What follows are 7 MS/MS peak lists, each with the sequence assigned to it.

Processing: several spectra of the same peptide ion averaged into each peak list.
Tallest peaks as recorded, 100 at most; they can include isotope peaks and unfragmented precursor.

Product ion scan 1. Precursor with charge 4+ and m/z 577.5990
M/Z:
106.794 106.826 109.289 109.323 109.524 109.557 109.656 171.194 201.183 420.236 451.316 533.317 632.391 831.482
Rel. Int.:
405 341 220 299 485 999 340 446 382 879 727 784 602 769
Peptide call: [iTRAQ8plex]-DIVAQIVSASIAGDIVK[iTRAQ8plex], probability 90%
What each peak is: [(451.32, "y1"), (420.24, "b1"), (533.32, "b2"), (632.39, "b3"), (831.48, "b5")]

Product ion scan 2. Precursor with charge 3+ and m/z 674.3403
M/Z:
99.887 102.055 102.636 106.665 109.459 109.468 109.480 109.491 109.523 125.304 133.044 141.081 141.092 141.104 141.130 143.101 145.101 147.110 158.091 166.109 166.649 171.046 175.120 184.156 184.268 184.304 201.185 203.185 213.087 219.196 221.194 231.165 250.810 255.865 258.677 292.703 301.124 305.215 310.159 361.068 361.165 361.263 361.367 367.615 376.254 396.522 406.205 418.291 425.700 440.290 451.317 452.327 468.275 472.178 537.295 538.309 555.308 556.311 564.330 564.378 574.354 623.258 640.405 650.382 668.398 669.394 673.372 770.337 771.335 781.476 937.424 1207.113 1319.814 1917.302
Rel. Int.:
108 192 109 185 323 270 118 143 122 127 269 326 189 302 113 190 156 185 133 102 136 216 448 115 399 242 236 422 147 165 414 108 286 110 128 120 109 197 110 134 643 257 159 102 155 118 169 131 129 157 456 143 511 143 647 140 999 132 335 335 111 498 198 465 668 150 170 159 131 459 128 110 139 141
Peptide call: [iTRAQ8plex]-YSIIIGGENFGC[Carbamidomethyl]GSSR, probability 99%
What each peak is: [(175.12, "y1"), (406.21, "y4"), (623.26, "y6"), (770.34, "y7"), (468.28, "b1"), (555.31, "b2"), (668.40, "b3"), (781.48, "b4"), (158.09, "y1-NH3"), (537.30, "b2-H2O"), (650.38, "b3-H2O"), (440.29, "a1"), (640.41, "a3"), (102.06, "imm. E"), (133.04, "imm. C(cam)"), (305.22, "whole tag"), (556.31, "b2 isotope"), (669.39, "b3 isotope"), (771.34, "y7 isotope")]

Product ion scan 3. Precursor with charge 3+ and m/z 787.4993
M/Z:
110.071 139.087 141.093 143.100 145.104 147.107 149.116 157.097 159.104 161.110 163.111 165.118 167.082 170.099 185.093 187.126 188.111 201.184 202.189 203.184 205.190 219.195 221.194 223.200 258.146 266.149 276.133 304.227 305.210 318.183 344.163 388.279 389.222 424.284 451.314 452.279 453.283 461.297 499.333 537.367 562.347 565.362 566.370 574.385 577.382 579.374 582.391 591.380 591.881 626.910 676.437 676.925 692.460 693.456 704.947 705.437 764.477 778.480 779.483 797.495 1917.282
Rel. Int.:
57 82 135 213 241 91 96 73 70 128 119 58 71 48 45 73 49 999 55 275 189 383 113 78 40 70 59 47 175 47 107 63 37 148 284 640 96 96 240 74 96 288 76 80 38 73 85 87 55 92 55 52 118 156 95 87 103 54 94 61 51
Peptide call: [iTRAQ8plex]-FLK[iTRAQ8plex]PSVAGFLLQK[iTRAQ8plex], probability 99%
What each peak is: [(451.31, "y1"), (579.37, "y2"), (692.46, "y3"), (452.28, "b1"), (565.36, "b2"), (499.33, "b3++"), (591.38, "b5++"), (676.44, "b7++"), (704.95, "b8++"), (778.48, "b9++"), (562.35, "y2-NH3"), (424.28, "a1"), (537.37, "a2"), (258.15, "internal SVA"), (276.13, "internal AGF"), (318.18, "internal GFL"), (389.22, "internal AGFL"), (305.21, "whole tag"), (453.28, "b1 isotope"), (566.37, "b2 isotope"), (591.88, "b5++ isotope"), (705.44, "b8++ isotope")]

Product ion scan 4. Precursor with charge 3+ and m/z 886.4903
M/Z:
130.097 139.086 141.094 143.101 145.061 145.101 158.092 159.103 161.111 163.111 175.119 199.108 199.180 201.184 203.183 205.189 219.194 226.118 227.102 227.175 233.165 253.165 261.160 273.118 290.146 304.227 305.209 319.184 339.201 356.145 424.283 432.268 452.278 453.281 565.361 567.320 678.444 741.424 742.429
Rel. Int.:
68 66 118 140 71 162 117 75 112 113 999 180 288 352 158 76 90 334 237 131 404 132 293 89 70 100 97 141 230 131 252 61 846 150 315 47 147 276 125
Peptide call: [iTRAQ8plex]-FILIGSGNPEEGELRPQLLDR, probability 90%
What each peak is: [(175.12, "y1"), (290.15, "y2"), (741.42, "y6"), (452.28, "b1"), (565.36, "b2"), (678.44, "b3"), (158.09, "y1-NH3"), (273.12, "y2-NH3"), (424.28, "a1"), (145.06, "internal GS"), (199.11, "internal PE-CO"), (199.18, "internal IL-CO"), (226.12, "internal PQ"), (227.10, "internal PE"), (227.18, "internal IL"), (339.20, "internal PQL"), (356.15, "internal PEE"), (305.21, "whole tag"), (453.28, "b1 isotope"), (742.43, "y6 isotope")]

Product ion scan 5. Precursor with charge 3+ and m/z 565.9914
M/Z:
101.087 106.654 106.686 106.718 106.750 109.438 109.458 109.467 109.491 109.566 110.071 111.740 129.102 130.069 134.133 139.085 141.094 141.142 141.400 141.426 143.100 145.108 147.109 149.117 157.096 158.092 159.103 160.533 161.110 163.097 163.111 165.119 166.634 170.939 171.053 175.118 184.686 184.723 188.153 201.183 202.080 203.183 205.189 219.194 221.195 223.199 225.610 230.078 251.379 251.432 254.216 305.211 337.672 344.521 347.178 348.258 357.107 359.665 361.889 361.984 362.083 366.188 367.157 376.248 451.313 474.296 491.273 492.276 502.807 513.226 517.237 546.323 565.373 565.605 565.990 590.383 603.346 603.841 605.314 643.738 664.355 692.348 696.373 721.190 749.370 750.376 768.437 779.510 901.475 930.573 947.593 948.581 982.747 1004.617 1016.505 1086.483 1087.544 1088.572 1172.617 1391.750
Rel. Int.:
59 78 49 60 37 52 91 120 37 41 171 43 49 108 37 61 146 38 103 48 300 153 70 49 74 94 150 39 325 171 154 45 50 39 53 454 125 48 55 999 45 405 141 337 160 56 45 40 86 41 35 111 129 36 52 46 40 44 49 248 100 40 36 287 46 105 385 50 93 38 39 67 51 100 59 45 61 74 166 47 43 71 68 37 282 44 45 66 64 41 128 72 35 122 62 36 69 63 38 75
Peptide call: [iTRAQ8plex]-ADNSGPAATK[iTRAQ8plex]R, probability 99%
What each peak is: [(175.12, "y1"), (779.51, "y4"), (947.59, "y6"), (474.30, "y6++"), (1004.62, "y7"), (502.81, "y7++"), (546.32, "y8++"), (603.35, "y9++"), (376.25, "b1"), (491.27, "b2"), (605.31, "b3"), (692.35, "b4"), (749.37, "b5"), (158.09, "y1-NH3"), (590.38, "y2-NH3"), (930.57, "y6-NH3"), (348.26, "a1"), (664.36, "a4"), (565.99, "p+++"), (305.21, "whole tag"), (492.28, "b2 isotope"), (603.84, "y9++ isotope"), (750.38, "b5 isotope"), (948.58, "y6 isotope")]

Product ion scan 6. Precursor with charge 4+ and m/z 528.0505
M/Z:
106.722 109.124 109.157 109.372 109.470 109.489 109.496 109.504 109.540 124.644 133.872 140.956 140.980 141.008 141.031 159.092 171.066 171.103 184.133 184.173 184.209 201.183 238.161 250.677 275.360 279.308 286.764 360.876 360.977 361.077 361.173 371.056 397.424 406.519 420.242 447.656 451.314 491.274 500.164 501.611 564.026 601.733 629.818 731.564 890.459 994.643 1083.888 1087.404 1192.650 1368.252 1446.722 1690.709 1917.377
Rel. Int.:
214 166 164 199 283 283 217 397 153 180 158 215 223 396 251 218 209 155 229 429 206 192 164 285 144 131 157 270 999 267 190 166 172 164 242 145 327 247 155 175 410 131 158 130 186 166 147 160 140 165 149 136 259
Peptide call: [iTRAQ8plex]-DALGNDVVAAEWLK[iTRAQ8plex], probability 90%
What each peak is: [(451.31, "y1"), (420.24, "b1"), (491.27, "b2"), (890.46, "b6"), (159.09, "imm. W")]

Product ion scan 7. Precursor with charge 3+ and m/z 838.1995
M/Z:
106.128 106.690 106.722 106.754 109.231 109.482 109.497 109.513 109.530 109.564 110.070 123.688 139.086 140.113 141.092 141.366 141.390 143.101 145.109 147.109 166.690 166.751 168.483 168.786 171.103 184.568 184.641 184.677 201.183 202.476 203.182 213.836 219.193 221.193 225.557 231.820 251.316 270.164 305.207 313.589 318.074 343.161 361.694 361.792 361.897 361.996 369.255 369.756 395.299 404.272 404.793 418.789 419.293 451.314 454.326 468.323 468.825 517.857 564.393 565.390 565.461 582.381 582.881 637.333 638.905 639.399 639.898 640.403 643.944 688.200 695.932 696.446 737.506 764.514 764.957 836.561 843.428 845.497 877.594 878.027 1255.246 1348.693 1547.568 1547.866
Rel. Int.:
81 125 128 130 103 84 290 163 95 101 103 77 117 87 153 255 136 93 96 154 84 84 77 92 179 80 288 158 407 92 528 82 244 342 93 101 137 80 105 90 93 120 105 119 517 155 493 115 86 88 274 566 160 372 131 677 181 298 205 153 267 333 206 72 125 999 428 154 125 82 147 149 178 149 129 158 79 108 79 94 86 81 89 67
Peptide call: [iTRAQ8plex]-K[iTRAQ8plex]VVVENISSALSILK[iTRAQ8plex], probability 99%
What each peak is: [(451.31, "y1"), (564.39, "y2"), (764.51, "y4"), (877.59, "y5"), (737.51, "b1"), (369.26, "b1++"), (836.56, "b2"), (418.79, "b2++"), (468.32, "b3++"), (517.86, "b4++"), (582.38, "b5++"), (639.40, "b6++"), (695.93, "b7++"), (343.16, "internal VEN"), (305.21, "whole tag"), (369.76, "b1++ isotope"), (419.29, "b2++ isotope"), (468.83, "b3++ isotope"), (565.39, "y2 isotope"), (582.88, "b5++ isotope"), (639.90, "b6++ isotope"), (640.40, "b6++ 2nd isotope")]

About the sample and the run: The biological material was derived from Arabidopsis thaliana. Fragmented by HCD.